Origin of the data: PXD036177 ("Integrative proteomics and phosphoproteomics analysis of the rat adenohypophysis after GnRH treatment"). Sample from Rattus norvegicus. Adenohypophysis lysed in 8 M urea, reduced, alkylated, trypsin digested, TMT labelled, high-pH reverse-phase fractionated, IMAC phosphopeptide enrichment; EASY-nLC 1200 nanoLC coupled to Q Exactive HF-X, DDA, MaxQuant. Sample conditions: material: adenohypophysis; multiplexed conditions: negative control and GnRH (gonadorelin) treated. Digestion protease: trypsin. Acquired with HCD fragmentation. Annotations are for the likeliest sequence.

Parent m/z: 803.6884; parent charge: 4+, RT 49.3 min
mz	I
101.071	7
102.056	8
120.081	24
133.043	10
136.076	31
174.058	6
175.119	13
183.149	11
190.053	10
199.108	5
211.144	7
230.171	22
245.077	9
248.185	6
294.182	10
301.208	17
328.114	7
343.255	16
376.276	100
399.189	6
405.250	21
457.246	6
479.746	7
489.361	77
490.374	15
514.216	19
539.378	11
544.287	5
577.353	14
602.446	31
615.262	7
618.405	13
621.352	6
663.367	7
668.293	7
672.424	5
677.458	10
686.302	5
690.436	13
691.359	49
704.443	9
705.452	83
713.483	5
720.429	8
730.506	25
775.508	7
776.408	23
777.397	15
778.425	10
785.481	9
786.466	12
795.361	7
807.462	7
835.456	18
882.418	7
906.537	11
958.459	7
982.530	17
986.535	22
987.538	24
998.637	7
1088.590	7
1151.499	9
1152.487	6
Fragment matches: {"immonium Q": 101.071, "immonium E": 102.056, "immonium Y": 136.076, "cleaved tag": 230.171, "int(PPV)": 294.182, "b1": 301.208, "y1": 376.276, "int(PTAE)": 399.189, "int(PPPL)": 405.250, "int(PPVY)": 457.246, "y2": 489.361, "int(PTAED)": 514.216, "y3": 602.446, "a5": 677.458, "b5": 705.452, "y4-17": 713.483, "y11-18(2+)": 720.429, "y4": 730.506, "b8": 998.637}
Proposed peptide: [+229.1629]-APPPLPPVYSM[+15.9949]ETETPTAEDIQLLK[+229.1629] (probable, 90%)
Theoretical neutral mass: 3210.7140 Da
Mass error: +3.3 ppm
Share of listed intensity explained: 49%
Bond coverage: 7 of 24
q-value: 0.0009
Stretches of unproven order: P2-L5, P6-V8, Y9-I21